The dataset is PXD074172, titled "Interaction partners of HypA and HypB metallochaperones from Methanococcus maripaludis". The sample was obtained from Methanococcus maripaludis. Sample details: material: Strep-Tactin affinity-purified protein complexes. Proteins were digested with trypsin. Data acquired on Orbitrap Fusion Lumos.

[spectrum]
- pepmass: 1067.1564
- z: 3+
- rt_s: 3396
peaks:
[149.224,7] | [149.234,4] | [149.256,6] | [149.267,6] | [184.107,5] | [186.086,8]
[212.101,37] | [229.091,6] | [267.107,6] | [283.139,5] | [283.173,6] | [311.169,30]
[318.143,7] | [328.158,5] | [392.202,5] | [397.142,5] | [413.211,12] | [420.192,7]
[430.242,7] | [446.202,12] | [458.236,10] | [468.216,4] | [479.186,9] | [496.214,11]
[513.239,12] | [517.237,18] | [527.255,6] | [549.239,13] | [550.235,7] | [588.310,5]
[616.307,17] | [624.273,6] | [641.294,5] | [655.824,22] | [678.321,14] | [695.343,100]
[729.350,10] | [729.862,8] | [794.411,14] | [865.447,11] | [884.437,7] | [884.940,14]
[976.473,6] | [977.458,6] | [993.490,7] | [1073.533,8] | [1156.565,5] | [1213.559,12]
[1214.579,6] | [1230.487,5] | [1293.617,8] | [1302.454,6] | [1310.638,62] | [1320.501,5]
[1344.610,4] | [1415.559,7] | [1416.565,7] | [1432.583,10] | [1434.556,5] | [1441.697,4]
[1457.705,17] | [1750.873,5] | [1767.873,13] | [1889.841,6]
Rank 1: GQNNVQGAC[Carbamidomethyl]DM[Oxidation]GALPNVFPGYQAVPANHEK (very likely)
Elemental formula: C136H207N41O45S2
Calculated monoisotopic mass: 3198.4611 Da
Matched intensity: 76%
Taxon: Methanococcus maripaludis
Neutral mass: 3198.447 Da
Order not fixed by the main ion series: G1-Q2, N3-V5, G7-L14, P15-V17, P19-G20, Y21-Q22, P25-A26, H28-K30
Fragment matches: y6 695.343; y12 1310.638; internal PN 212.101; internal PNV 311.169; y12 2+ 655.824; internal PGYQA 517.237; y13 1457.705; internal PGYQAV 616.307; y6-NH3 678.321; y7 794.411; internal PANHE 549.239; y16 1767.873; y3 413.211; internal PGYQ 446.202; b5 513.239; y8 865.447; b5-NH3 496.214; y13 2+ 729.350; internal PNVF 458.236; b14 1432.583; b2 186.086; y12-NH3 1293.617; b14-NH3 iso1 1416.565; b14-NH3 1415.559; internal PGY 318.143; y16 2+ 884.437; y9-NH3 976.473; y4 527.255; b6-NH3 624.273; internal HE 267.107; internal NN 229.091; internal PN-CO 184.107; internal NNV 328.158; b4-NH3 397.142; internal PAN 283.139; y10 1156.565; b6 641.294